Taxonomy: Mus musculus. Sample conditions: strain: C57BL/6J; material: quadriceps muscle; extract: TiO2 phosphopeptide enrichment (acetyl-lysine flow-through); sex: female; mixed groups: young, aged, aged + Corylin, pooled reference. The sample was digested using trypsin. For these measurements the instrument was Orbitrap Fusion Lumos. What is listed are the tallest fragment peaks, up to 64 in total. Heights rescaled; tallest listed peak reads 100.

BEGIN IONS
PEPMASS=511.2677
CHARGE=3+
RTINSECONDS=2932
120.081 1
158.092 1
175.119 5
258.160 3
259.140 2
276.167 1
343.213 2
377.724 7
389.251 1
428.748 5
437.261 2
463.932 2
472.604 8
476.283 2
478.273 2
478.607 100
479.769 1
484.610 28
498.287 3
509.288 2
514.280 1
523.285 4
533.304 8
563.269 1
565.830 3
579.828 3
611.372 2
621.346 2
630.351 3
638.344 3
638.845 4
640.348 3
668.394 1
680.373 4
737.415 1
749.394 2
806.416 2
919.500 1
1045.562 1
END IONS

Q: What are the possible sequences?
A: [+229.1629]-ERLGS[+79.9663]FGSITR
Confidence in the match: 99%

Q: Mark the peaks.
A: immonium F (120.081) | y1-NH3 (158.092) | y1 (175.119) | b2++ (258.160) | y2-NH3 (259.140) | y2 (276.167) | b4++ (343.213) | b5-H3PO4++ (377.724) | y3 (389.251) | y4 (476.283) | precursor-H3PO4+++ (478.607) | b7-H3PO4++ (479.769) | b2-NH3 (498.287) | b8-H3PO4++ (523.285) | y5 (533.304) | b8-H2O++ (563.269) | b9-H3PO4++ (579.828) | b3-NH3 (611.372) | b10-H3PO4++ (630.351) | b4-NH3 (668.394) | y6 (680.373) | y7-H3PO4 (749.394) | y8-H3PO4 (806.416) | y9-H3PO4 (919.500) | b8-H3PO4 (1045.562)

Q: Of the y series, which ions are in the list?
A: y1, y2, y3, y4, y5 and y6.